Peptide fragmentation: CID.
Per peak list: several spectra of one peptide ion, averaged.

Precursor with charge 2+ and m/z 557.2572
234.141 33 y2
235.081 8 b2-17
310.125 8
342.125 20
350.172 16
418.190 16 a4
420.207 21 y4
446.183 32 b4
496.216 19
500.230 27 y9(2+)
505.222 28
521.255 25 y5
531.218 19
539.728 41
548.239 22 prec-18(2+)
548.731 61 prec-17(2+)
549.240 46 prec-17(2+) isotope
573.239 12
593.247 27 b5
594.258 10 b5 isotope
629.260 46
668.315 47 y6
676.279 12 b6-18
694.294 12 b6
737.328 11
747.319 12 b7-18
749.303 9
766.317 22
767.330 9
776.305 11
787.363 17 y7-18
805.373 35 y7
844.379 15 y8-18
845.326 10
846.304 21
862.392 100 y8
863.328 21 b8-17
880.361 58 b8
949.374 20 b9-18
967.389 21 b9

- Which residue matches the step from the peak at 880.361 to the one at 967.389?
  The residue matching the gap of 87.028 is serine (S), residue mass 87.032.

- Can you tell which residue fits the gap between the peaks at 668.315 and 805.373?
  For a gap of 137.058, the match is histidine (H), with residue mass 137.059.

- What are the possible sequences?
  NHGHFTADSK
Confidence: secure, 99%

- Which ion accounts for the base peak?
  mz=862.392; ion=y8; description=the last 8 residues (GHFTADSK), charge 1+

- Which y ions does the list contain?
  y2, y4, y5, y6, y7, y8 and y9.

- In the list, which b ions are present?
  b4, b5, b6, b8 and b9.

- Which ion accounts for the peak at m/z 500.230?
  m/z: 500.230 | Ion: y9(2+) | Description: the last 9 residues (HGHFTADSK), charge 2+